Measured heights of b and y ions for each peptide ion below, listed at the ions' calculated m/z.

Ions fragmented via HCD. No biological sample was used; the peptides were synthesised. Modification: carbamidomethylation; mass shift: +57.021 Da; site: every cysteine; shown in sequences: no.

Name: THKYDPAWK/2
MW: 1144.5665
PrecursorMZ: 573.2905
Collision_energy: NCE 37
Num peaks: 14
147.113 29 y1
239.114 94 b2
333.192 55 y2
367.209 10 b3
404.229 11 y3
407.198 23 b7++
501.282 100 y4
522.767 5 y8++
530.272 9 b4
616.309 5 y5
645.299 23 b5
779.372 15 y6
813.389 11 b7
907.467 29 y7

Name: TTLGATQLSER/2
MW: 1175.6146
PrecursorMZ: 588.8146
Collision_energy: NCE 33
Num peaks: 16
175.119 6 y1
203.103 22 b2
304.162 3 y2
316.672 1 y5++
367.196 1 y6++
373.208 2 b4
391.194 12 y3
444.245 2 b5
487.767 3 y9++
504.278 16 y4
632.336 16 y5
733.384 37 y6
804.421 19 y7
861.442 100 y8
974.527 45 y9
1075.574 2 y10

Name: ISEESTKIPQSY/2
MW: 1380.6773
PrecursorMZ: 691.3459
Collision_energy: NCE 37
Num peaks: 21
182.081 71 y1
201.123 36 b2
269.113 51 y2
330.166 8 b3
397.172 10 y3
444.737 1 b8++
459.209 12 b4
494.225 100 y4
546.241 3 b5
607.309 10 y5
647.288 2 b6
735.404 4 y6
775.383 35 b7
836.451 3 y7
888.467 16 b8
923.483 4 y8
985.520 1 b9
1052.526 2 y9
1113.579 1 b10
1181.568 1 y10
1268.600 1 y11

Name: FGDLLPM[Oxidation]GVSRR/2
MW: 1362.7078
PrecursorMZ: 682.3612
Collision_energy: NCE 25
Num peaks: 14
175.119 12 y1
320.124 10 b3
409.719 17 y7++
433.208 10 b4
466.261 6 y8++
522.803 100 y9++
546.292 15 b5
574.342 2 y5
580.316 7 y10++
608.827 4 y11++
643.345 2 b6
818.430 15 y7
1033.502 2 b10
1189.603 5 b11